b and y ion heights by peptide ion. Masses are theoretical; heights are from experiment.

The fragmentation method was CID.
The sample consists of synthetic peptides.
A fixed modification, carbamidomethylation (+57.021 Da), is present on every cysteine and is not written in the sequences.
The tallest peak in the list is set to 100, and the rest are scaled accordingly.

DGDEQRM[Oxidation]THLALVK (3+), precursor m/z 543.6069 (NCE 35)
173.06 (2) (b(2))
180.14 (1) (y(3)^2)
246.18 (4) (y(2))
272.20 (1) (y(5)^2)
288.08 (6) (b(3))
340.73 (3) (y(6)^2)
351.15 (1) (b(6)^2)
359.27 (3) (y(3))
391.25 (2) (y(7)^2)
417.13 (3) (b(4))
424.66 (1) (b(7)^2)
430.30 (9) (y(4))
464.77 (3) (y(8)^2)
475.19 (3) (b(8)^2)
543.39 (1) (y(5))
600.26 (14) (b(10)^2)
606.85 (16) (y(10)^2)
635.78 (50) (b(11)^2)
671.37 (18) (y(11)^2)
680.45 (8) (y(6))
692.32 (100) (b(12)^2)
701.28 (9) (b(6))
728.88 (16) (y(12)^2)
741.85 (63) (b(13)^2)
757.39 (3) (y(13)^2)
781.49 (3) (y(7))
848.32 (1) (b(7))
928.53 (1) (y(8))
949.37 (3) (b(8))
1086.43 (1) (b(9))
1199.51 (1) (b(10))

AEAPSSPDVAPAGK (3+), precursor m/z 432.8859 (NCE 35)
147.11 (1) (y(1))
186.62 (4) (y(4)^2)
201.09 (6) (b(2))
204.13 (1) (y(2))
222.13 (2) (y(5)^2)
271.67 (6) (y(6)^2)
272.12 (6) (b(3))
275.17 (1) (y(3))
329.18 (1) (y(7)^2)
369.18 (12) (b(4))
372.22 (16) (y(4))
377.71 (23) (y(8)^2)
421.22 (100) (y(9)^2)
443.26 (13) (y(5))
456.21 (2) (b(5))
513.27 (2) (y(11)^2)
542.33 (10) (y(6))
543.24 (10) (b(6))
548.79 (13) (y(12)^2)
613.31 (1) (y(13)^2)
657.36 (4) (y(7))
754.41 (1) (y(8))
755.32 (2) (b(8))
854.39 (1) (b(9))
925.43 (1) (b(10))

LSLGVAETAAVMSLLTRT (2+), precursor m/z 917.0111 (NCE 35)
276.17 (2) (y(2))
314.21 (7) (b(3))
371.23 (9) (b(4))
377.21 (15) (y(3))
470.30 (19) (b(5))
490.30 (35) (y(4))
496.28 (11) (y(9)^2)
541.33 (7) (b(6))
582.33 (13) (y(11)^2)
603.38 (59) (y(5))
670.38 (21) (b(7))
682.37 (16) (y(13)^2)
690.41 (73) (y(6))
760.41 (43) (y(15)^2)
771.42 (43) (b(8))
821.45 (94) (y(7))
842.46 (69) (b(9))
857.48 (59) (b(17)^2)
860.47 (100) (y(17)^2)
920.52 (2) (y(8))
991.56 (62) (y(9))
1012.57 (32) (b(11))
1062.60 (45) (y(10))
1143.61 (26) (b(12))
1163.65 (31) (y(11))
1230.64 (25) (b(13))
1292.69 (17) (y(12))
1343.72 (18) (b(14))
1363.72 (28) (y(13))
1456.81 (13) (b(15))
1462.79 (3) (y(14))
1519.81 (2) (y(15))
1557.86 (5) (b(16))
1632.90 (1) (y(16))
1719.93 (1) (y(17))

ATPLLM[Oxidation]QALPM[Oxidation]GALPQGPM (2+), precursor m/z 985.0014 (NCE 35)
304.13 (1) (y(3))
383.23 (1) (b(4))
432.19 (1) (y(4))
496.31 (1) (b(5))
529.24 (25) (y(5))
642.33 (6) (y(6))
643.35 (3) (b(6))
713.37 (1) (y(7))
770.39 (2) (y(8))
771.41 (2) (b(7))
842.44 (8) (b(8))
917.42 (1) (y(9))
955.53 (59) (b(9))
1014.47 (100) (y(10))
1052.58 (1) (b(10))
1127.56 (10) (y(11))
1198.60 (2) (y(12))
1199.62 (2) (b(11))
1256.64 (1) (b(12))
1326.65 (2) (y(13))
1327.67 (7) (b(13))
1440.76 (23) (b(14))
1473.69 (2) (y(14))
1537.81 (1) (b(15))
1586.77 (1) (y(15))
1665.87 (1) (b(16))
1722.89 (2) (b(17))

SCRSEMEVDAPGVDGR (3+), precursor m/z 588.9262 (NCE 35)
174.09 (1) (y(3)^2)
175.12 (4) (y(1))
232.14 (5) (y(2))
246.11 (3) (b(4)^2)
248.07 (2) (b(2))
252.13 (1) (y(5)^2)
300.66 (49) (y(6)^2)
336.18 (7) (y(7)^2)
347.17 (10) (y(3))
376.15 (3) (b(6)^2)
393.69 (2) (y(8)^2)
404.17 (9) (b(3))
440.67 (8) (b(7)^2)
443.22 (14) (y(9)^2)
446.24 (10) (y(4))
490.20 (49) (b(8)^2)
491.20 (11) (b(4))
503.26 (29) (y(5))
507.75 (35) (y(10)^2)
547.72 (42) (b(9)^2)
573.27 (17) (y(11)^2)
583.23 (26) (b(10)^2)
600.31 (100) (y(6))
620.25 (4) (b(5))
631.76 (13) (b(11)^2)
660.27 (15) (b(12)^2)
671.35 (14) (y(7))
709.81 (23) (b(13)^2)
751.29 (8) (b(6))
759.35 (6) (y(14)^2)
767.32 (7) (b(14)^2)
786.37 (40) (y(8))
795.83 (10) (b(15)^2)
839.37 (4) (y(15)^2)
880.33 (14) (b(7))
885.44 (5) (y(9))
979.40 (6) (b(8))
1014.49 (2) (y(10))
1094.42 (3) (b(9))
1165.46 (17) (b(10))

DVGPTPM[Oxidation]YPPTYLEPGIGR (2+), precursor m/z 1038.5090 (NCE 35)
345.22 (1) (y(3))
369.18 (3) (b(4))
470.22 (8) (b(5))
499.30 (100) (y(5))
503.27 (1) (y(9)^2)
567.28 (1) (b(6))
600.32 (2) (y(11)^2)
628.34 (23) (y(6))
714.31 (1) (b(7))
741.43 (13) (y(7))
755.37 (31) (y(13)^2)
803.90 (28) (y(14)^2)
877.38 (13) (b(8))
902.95 (10) (y(16)^2)
904.49 (8) (y(8))
931.46 (43) (y(17)^2)
974.43 (11) (b(9))
981.00 (7) (y(18)^2)
1071.48 (1) (b(10))
1172.53 (3) (b(11))
1199.64 (99) (y(11))
1335.59 (5) (b(12))
1362.71 (22) (y(12))
1448.68 (6) (b(13))
1509.74 (14) (y(13))
1577.72 (24) (b(14))
1707.84 (12) (y(15))
1731.79 (1) (b(16))
1844.88 (11) (b(17))
1901.90 (3) (b(18))

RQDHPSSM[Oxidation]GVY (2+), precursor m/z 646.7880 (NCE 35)
182.08 (1) (y(1))
281.15 (1) (y(2))
285.17 (1) (b(2))
317.66 (1) (b(5)^2)
338.17 (1) (y(3))
361.17 (1) (b(6)^2)
400.19 (11) (b(3))
447.19 (1) (y(8)^2)
478.21 (7) (b(8)^2)
485.21 (1) (y(4))
506.72 (36) (b(9)^2)
537.25 (47) (b(4))
556.25 (100) (b(10)^2)
568.74 (1) (y(10)^2)
572.24 (2) (y(5))
634.31 (2) (b(5))
659.27 (1) (y(6))
721.34 (3) (b(6))
756.32 (32) (y(7))
808.37 (3) (b(7))
893.38 (4) (y(8))
955.41 (1) (b(8))
1008.41 (1) (y(9))
1012.43 (1) (b(9))
1111.49 (1) (b(10))
1136.47 (1) (y(10))

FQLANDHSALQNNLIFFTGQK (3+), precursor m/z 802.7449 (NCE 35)
275.17 (1) (y(2))
276.13 (6) (b(2))
332.19 (3) (y(3))
389.22 (3) (b(3))
433.24 (7) (y(4))
457.21 (1) (b(8)^2)
460.26 (1) (b(4))
477.28 (1) (y(8)^2)
492.73 (1) (b(9)^2)
534.30 (1) (y(9)^2)
549.27 (3) (b(10)^2)
574.30 (2) (b(5))
580.31 (16) (y(5))
591.32 (3) (y(10)^2)
613.30 (11) (b(11)^2)
655.35 (6) (y(11)^2)
670.32 (9) (b(12)^2)
689.33 (2) (b(6))
711.89 (4) (y(12)^2)
727.34 (98) (b(13)^2)
727.38 (98) (y(6))
747.41 (1) (y(13)^2)
783.89 (89) (b(14)^2)
826.38 (7) (b(7))
840.43 (100) (b(15)^2)
840.46 (100) (y(7))
859.45 (1) (y(15)^2)
913.96 (12) (b(16)^2)
953.55 (15) (y(8))
973.99 (5) (y(17)^2)
984.45 (5) (b(9))
987.50 (10) (b(17)^2)
1009.51 (19) (y(18)^2)
1066.05 (60) (y(19)^2)
1066.53 (60) (b(19)^2)
1067.59 (25) (y(9))
1097.54 (8) (b(10))
1130.08 (1) (y(20)^2)
1181.63 (8) (y(10))
1225.60 (4) (b(11))
1309.69 (2) (y(11))
1339.64 (1) (b(12))
1422.77 (1) (y(12))
1453.68 (1) (b(13))
1493.81 (1) (y(13))
1566.77 (1) (b(14))
1580.84 (1) (y(14))
1679.85 (1) (b(15))
1826.92 (1) (b(16))